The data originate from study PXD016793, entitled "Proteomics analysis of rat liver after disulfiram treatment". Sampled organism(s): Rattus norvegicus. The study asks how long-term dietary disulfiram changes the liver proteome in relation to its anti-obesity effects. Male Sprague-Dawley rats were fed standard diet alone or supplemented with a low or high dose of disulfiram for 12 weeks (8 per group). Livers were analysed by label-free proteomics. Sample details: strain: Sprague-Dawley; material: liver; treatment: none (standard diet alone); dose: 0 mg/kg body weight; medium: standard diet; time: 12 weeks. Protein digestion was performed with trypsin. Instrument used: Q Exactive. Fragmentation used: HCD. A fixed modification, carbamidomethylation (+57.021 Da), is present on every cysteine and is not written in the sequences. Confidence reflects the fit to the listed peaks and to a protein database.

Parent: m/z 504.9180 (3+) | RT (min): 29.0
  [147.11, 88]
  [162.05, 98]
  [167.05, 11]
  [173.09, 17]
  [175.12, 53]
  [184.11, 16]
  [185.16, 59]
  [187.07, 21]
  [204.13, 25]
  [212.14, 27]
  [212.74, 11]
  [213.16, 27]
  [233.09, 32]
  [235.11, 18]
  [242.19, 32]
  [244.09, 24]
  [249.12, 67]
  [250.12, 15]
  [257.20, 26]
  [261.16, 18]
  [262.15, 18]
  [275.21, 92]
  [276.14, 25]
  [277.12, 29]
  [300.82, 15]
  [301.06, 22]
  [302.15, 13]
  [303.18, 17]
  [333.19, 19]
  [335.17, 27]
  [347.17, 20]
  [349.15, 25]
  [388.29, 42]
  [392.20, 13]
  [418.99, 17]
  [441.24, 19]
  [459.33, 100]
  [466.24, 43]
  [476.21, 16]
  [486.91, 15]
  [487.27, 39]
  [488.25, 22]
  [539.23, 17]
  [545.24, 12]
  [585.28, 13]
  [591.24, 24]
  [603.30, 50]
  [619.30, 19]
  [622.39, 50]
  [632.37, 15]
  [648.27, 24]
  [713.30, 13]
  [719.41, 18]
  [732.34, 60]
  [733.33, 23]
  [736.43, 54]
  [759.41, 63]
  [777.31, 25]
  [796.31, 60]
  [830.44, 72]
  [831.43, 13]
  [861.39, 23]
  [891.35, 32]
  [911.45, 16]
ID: M[Oxidation]KAEDGENYAIKK
ID confidence: confident, 99%
PTMs: oxidation on M1
Chemical formula: C64H105N17O23S
Theoretical neutral mass: 1511.7290 Da
Precursor error: +2.1 ppm
Matched intensity: 36%
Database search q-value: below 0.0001
Neutral mass: 1511.732 Da
Residues whose order the peaks leave open: M1-K2
Identified fragments:
ion	m/z
y_1	147.11
b_2-CH4SO	212.14
y_2-H2O	257.20
y_2	275.21
b_2	276.14
b_3	347.17
int(NYA)	349.15
y_3	388.29
y_4	459.33
b_4	476.21
b_5	591.24
y_11++	619.30
y_5	622.39
b_6	648.27
b_7-CH4SO	713.30
y_6-NH3	719.41
y_6	736.43
b_7	777.31
b_8	891.35